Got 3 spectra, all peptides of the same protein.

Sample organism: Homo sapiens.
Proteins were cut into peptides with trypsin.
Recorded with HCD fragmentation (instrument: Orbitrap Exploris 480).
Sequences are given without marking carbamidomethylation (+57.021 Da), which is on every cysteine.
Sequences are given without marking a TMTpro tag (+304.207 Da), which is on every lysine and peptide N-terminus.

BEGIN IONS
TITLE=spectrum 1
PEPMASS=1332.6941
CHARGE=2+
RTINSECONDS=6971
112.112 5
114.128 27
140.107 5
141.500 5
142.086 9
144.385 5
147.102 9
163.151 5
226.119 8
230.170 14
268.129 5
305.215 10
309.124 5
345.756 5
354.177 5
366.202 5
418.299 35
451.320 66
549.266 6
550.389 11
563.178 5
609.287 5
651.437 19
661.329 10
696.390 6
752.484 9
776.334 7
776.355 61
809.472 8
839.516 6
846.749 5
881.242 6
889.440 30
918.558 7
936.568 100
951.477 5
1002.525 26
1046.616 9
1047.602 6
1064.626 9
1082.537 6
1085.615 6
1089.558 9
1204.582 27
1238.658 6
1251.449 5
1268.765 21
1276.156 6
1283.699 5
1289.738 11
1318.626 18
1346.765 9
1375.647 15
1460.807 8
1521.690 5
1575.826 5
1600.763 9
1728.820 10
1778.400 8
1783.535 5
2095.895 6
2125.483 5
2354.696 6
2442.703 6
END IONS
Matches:
1) IY(+79.97)DILSDNGPQQPSTTVK (firm)
Assigned peaks:
mz,ion
451.320,y1+
550.389,y2+
651.437,y3+
752.484,y4+
839.516,y5+
936.568,y6+
1064.626,y7+
1289.738,y9+
1346.765,y10+
1460.807,y11+
1575.826,y12+
418.299,b1+
661.329,b2+
776.355,b3+
889.440,b4+
1002.525,b5+
1089.558,b6+
1204.582,b7+
1318.626,b8+
1375.647,b9+
1600.763,b11+
1728.820,b12+
918.558,y6-H2O+
1046.616,y7-H2O+
1047.602,y7-NH3+
1283.699,precursor-H3PO4++
226.119,internal-PQ
354.177,internal-PQQ
305.215,whole tag

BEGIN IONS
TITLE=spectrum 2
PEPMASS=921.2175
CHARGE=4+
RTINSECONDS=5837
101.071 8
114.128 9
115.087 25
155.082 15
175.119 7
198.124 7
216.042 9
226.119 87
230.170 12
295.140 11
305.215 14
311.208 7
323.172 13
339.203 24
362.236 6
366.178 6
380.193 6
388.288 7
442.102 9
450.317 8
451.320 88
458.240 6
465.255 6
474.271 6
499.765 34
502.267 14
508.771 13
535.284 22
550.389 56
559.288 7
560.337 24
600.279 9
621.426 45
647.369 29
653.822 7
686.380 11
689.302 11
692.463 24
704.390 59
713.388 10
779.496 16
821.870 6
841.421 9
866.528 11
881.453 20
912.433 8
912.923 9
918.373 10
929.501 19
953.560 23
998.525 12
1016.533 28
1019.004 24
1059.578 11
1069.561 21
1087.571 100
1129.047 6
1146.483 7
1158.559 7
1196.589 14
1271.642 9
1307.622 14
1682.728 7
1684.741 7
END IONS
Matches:
1) GPTSGPQSAPQIYGPPQYNIQY(+79.97)SSSAAVK (firm)
Assigned peaks:
mz,ion
451.320,y1+
550.389,y2+
621.426,y3+
692.463,y4+
779.496,y5+
866.528,y6+
953.560,y7+
1196.589,y8+
1019.004,y15++
1129.047,y17++
362.236,b1+
560.337,b3+
647.369,b4+
704.390,b5+
929.501,b7+
1016.533,b8+
1087.571,b9+
1307.622,y9-NH3+
653.822,y9-H2O++
686.380,b5-H2O+
998.525,b8-H2O+
1069.561,b9-H2O+
1059.578,a9+
155.082,internal-GP
198.124,internal-PQ-CO
226.119,internal-PQ
323.172,internal-PPQ
339.203,internal-PQI
380.193,internal-GPPQ
502.267,internal-PQIY
559.288,internal-PQIYG
600.279,internal-PPQYN
101.071,Imm-Q
216.042,Imm-Y(ph)
305.215,whole tag

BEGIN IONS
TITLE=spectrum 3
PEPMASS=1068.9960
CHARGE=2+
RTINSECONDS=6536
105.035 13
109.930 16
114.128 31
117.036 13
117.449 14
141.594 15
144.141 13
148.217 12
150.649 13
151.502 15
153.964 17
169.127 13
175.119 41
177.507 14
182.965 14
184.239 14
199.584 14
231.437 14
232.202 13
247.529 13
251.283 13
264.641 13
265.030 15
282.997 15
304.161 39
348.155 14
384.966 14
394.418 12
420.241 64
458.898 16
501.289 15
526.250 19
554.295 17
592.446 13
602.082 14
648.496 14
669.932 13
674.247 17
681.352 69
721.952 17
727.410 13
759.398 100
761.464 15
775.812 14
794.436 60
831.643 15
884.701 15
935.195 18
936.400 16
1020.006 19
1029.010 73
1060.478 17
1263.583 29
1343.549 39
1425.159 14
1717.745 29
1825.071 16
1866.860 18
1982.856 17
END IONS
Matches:
1) DFNLPEY(+79.97)DLNVEER (firm)
Assigned peaks:
mz,ion
175.119,y1+
304.161,y2+
759.398,y6+
1343.549,y10+
1717.745,y13+
420.241,b1+
681.352,b3+
794.436,b4+
1020.006,precursor-H3PO4++
1060.478,precursor-NH3++

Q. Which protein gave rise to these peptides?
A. Erbin (ERBIN, Q96RT1).

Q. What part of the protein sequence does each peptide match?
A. DFNLPEYDLNVEER (727-740), IYDILSDNGPQQPSTTVK (883-900), GPTSGPQSAPQIYGPPQYNIQYSSSAAVK (960-988).

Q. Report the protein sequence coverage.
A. The sequence coverage is 61 of 1412 residues, equal to 4%.